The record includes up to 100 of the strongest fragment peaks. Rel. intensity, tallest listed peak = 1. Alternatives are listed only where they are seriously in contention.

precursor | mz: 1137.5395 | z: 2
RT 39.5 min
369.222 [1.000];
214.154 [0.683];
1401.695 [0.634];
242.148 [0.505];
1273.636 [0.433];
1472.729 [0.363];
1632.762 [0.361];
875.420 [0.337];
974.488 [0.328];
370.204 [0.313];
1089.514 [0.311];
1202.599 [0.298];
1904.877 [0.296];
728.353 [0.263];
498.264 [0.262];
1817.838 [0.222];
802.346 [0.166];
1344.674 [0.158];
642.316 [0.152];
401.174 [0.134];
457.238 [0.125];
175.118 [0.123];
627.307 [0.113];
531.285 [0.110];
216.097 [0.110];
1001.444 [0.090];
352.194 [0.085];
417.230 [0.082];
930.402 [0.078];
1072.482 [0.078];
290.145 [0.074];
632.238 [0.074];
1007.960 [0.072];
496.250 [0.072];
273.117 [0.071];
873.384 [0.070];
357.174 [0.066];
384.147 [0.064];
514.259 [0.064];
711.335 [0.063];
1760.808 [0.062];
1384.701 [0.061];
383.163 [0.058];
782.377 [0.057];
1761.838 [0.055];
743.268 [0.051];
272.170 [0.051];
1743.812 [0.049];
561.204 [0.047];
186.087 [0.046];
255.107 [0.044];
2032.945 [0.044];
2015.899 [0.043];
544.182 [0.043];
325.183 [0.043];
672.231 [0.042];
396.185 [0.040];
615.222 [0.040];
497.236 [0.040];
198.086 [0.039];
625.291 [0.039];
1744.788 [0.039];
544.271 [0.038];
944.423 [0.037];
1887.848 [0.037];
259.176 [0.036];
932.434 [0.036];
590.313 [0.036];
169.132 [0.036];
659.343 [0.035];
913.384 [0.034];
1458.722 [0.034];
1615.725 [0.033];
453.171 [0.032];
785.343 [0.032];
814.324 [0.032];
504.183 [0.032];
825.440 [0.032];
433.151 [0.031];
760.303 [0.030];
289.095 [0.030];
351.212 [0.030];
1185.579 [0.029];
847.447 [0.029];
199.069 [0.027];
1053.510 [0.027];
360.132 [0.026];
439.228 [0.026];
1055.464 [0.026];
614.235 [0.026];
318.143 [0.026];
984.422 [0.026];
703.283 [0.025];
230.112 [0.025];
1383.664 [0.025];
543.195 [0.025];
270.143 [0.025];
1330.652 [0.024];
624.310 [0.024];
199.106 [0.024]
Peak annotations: 175.118 is y1; 272.170 is y2; 369.222 is y3; 498.264 is y4; 627.307 is y5; 728.353 is y6; 875.420 is y7; 974.488 is y8; 1089.514 is y9; 1202.599 is y10; 1273.636 is y11; 1344.674 is y12; 1401.695 is y13; 1472.729 is y14; 1632.762 is y15; 1760.808 is y16; 1817.838 is y17; 1904.877 is y18; 2032.945 is y19; 242.148 is b2; 370.204 is b3; 457.238 is b4; 514.259 is b5; 642.316 is b6; 802.346 is b7; 873.384 is b8; 930.402 is b9; 1001.444 is b10; 1072.482 is b11; 351.212 is y3-H2O; 1615.725 is y15-NH3; 944.423 is y18-NH3^2+; 2015.899 is y19-NH3; 1007.960 is y19-H2O^2+; 352.194 is b3-H2O; 439.228 is b4-H2O; 496.250 is b5-H2O; 497.236 is b5-NH3; 624.310 is b6-H2O; 625.291 is b6-NH3; 913.384 is b9-NH3; 984.422 is b10-NH3; 1887.848 is b18-H2O; 214.154 is a2; 186.087 is GQ internal; 198.086 is QS-H2O internal; 216.097 is QS internal; 255.107 is QSG-H2O internal; 273.117 is QSG internal; 289.095 is QC(+57.02) internal; 360.132 is QC(+57.02)A internal; 401.174 is QSGQ internal; 433.151 is SGQC(+57.02) internal
Best match: (+57.02)-ALQSGQC(+57.02)AGAALDVFTEEPPR
Assignment confidence: 0.35
Not ruled out: -

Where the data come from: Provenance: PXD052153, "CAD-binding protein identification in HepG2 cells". The sample was prepared from Homo sapiens. Digestion enzyme: trypsin. Spectra were recorded on Q Exactive using HCD fragmentation.